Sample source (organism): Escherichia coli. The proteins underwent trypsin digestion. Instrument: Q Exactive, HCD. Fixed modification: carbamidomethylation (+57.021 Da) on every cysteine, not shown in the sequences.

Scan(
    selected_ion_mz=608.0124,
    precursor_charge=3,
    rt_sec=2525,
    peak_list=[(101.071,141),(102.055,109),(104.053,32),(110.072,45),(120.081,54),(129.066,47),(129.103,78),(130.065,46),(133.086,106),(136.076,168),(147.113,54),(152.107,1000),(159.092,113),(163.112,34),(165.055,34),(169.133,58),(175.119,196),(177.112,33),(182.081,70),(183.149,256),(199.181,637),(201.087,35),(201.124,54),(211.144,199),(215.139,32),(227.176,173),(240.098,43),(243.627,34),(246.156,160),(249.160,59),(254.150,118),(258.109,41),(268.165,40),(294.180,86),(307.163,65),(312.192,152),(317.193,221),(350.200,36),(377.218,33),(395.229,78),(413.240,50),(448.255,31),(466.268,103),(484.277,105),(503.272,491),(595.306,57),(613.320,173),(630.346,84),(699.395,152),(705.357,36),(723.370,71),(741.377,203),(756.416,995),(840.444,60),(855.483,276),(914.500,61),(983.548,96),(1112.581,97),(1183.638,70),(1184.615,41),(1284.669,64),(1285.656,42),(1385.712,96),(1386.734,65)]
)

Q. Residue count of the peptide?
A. Number of residues: 16.

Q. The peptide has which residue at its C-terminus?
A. Arginine, written R.

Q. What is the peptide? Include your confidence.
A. LIPLTTAEQVGK[Crotonyl]WAAR
How sure: 99%
Next best: none in contention

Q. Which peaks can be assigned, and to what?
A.
756.42	y6
199.18	a2
503.27	y4
855.48	y7
183.15	IP-28 internal
317.19	y3
211.14	IP internal
175.12	y1
613.32	PLTTAE internal
227.18	b2
246.16	y2
699.40	y5
312.19	PLT internal
101.07	Imm-Q
254.15	GK[Crotonyl] internal
159.09	Imm-W
102.06	Imm-E
484.28	PLTTA internal
1112.58	y9
983.55	y8
1385.71	y12
294.18	PLT-18 internal
1284.67	y11
413.24	PLTT internal
240.10	EQ-18 internal
258.11	EQ internal
350.20	y5^2+
201.09	AE internal
243.63	y4-17^2+
215.14	LT internal

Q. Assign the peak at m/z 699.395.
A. At m/z 699.395 the ion is y5, which denotes the last 5 residues (KWAAR), charge 1+.

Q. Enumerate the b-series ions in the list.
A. b2.

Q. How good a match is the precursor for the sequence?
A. With a calculated m/z of 608.0122, the error comes to +0.3 ppm.

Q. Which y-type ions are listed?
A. y1, y2, y3, y4, y5, y6, y7, y8, y9, y11 and y12.